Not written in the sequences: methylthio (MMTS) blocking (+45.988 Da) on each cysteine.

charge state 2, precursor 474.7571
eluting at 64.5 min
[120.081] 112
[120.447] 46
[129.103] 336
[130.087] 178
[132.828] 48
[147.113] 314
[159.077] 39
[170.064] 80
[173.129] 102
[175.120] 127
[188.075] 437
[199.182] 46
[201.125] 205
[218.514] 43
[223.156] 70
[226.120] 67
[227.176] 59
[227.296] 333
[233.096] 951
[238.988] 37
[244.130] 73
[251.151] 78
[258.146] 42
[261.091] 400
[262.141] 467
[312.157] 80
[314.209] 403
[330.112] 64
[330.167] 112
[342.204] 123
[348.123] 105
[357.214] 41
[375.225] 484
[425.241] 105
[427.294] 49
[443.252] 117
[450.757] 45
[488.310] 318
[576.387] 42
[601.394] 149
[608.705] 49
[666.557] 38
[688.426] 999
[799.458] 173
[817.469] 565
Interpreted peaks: 147.113 -> y1 +K | 262.141 -> y2 +D | 375.225 -> y3 +L | 488.310 -> y4 +L | 601.394 -> y5 +L | 688.426 -> y6 +S | 817.469 -> y7 +E | 261.091 -> b2 +ME | 348.123 -> b3 +S | 129.103 -> y1-H2O | 130.087 -> y1-NH3 | 244.130 -> y2-H2O | 357.214 -> y3-H2O | 799.458 -> y7-H2O | 330.112 -> b3-H2O | 233.096 -> a2 | 173.129 -> internal SL-CO | 199.182 -> internal LL-CO | 201.125 -> internal SL | 227.176 -> internal LL | 312.157 -> internal ESL-H2O | 314.209 -> internal SLL | 330.167 -> internal ESL | 342.204 -> internal LLD | 427.294 -> internal SLLL | 443.252 -> internal ESLL
Best match: MESLLLDK - 99%
Elemental formula: C41H73N9O14S; Calculated monoisotopic mass: 947.4998 Da; Matched intensity: 79%; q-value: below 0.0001; Precursor neutral mass: 947.500 Da; Order taken from the database: none

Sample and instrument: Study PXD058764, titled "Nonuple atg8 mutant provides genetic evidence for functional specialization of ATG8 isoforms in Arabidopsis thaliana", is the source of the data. Species of origin: Arabidopsis thaliana. Digestion protease: trypsin. Fragmentation was carried out by HCD, with Orbitrap Exploris 480 as the instrument.